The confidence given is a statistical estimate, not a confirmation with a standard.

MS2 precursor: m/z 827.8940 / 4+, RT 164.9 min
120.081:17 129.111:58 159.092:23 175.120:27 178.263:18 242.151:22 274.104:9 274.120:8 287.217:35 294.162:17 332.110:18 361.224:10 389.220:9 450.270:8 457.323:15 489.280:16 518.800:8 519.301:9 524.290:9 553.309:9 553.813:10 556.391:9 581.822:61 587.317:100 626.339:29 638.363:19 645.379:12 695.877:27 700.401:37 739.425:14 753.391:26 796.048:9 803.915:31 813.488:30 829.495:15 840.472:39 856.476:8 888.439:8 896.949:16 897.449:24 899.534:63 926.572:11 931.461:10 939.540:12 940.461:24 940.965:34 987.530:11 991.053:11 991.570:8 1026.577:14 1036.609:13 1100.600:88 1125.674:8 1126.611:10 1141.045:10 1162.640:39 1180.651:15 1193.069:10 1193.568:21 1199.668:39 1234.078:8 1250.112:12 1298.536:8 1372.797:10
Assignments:
175.12 → y1 +R
489.28 → y4 +NSI
626.34 → y5 +H
739.43 → y6 +L
840.47 → y7 +T
939.54 → y8 +V
518.80 → y9++ +P
1180.65 → y11 +GS
242.15 → b3 +AGL
389.22 → b4 +F
553.31 → y10-H2O++
1162.64 → y11-H2O
581.82 → y11-H2O++
638.36 → y12-H2O++
695.88 → y13-H2O++
753.39 → y14-H2O++
803.92 → y15-H2O++
896.95 → y17-H2O++
897.45 → y17-NH3++
940.46 → y18-H2O++
940.97 → y18-NH3++
1141.05 → y22-NH3++
1234.08 → y23-NH3++
361.22 → a4
274.10 → int. SGE
274.12 → int. SW
332.11 → int. TDD
120.08 → immonium F
159.09 → immonium W
519.30 → y9++ iso1
553.81 → y10-H2O++ iso1
Sequence: AGLFYSWWDDGLSGETDDIGSPVTLHNSIR - 55%; else AGLFYSWWDDGLSGETDDIGSPVTLHNSLR - 35%
I/L variants: identical fragment masses.
Precursor neutral mass: 3307.547 Da

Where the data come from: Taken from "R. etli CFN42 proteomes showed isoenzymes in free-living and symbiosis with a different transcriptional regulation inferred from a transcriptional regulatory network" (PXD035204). The sample is from Rhizobium etli CFN 42. Experimental condition: strain: CFN42; material: free-living cells; setting: free-living culture; time: 6 h growth; medium: minimal medium with ammonium chloride and succinate. Digestion was done with trypsin. Peptides were fragmented with HCD and the spectra were recorded on LTQ.